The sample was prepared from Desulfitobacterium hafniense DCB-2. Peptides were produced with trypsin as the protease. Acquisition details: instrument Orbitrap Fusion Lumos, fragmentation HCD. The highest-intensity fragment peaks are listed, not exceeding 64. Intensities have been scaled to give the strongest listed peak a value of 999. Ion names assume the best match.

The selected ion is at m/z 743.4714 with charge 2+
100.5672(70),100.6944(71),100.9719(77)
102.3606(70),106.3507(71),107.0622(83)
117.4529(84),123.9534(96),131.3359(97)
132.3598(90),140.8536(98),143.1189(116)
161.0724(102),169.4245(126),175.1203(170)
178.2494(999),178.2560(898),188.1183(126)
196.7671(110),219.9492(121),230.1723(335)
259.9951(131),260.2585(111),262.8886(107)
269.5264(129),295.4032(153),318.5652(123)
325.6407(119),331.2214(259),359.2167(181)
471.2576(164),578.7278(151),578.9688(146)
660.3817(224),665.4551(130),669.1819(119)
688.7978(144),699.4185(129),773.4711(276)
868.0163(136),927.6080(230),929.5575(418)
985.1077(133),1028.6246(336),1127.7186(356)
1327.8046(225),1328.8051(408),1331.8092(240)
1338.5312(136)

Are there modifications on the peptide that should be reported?
Yes. The peptide carries the following: a TMT 6/10/11-plex tag on the N-terminus.

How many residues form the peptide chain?
Peptide length = 12 residues.

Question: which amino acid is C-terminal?
Arginine, R.

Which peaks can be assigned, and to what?
175.1203 -> y(1) | 230.1723 -> tag ion | 331.2214 -> a(1) | 359.2167 -> b(1) | 660.3817 -> b(4) | 773.4711 -> b(5) | 927.6080 -> y(9) | 929.5575 -> b(7) | 1028.6246 -> b(8) | 1127.7186 -> y(11)

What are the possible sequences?
(+229.16)-ELSTIVGVIAVR (confidence 99%)

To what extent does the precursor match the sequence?
We calculate m/z 743.4637, so the error is +10.3 ppm.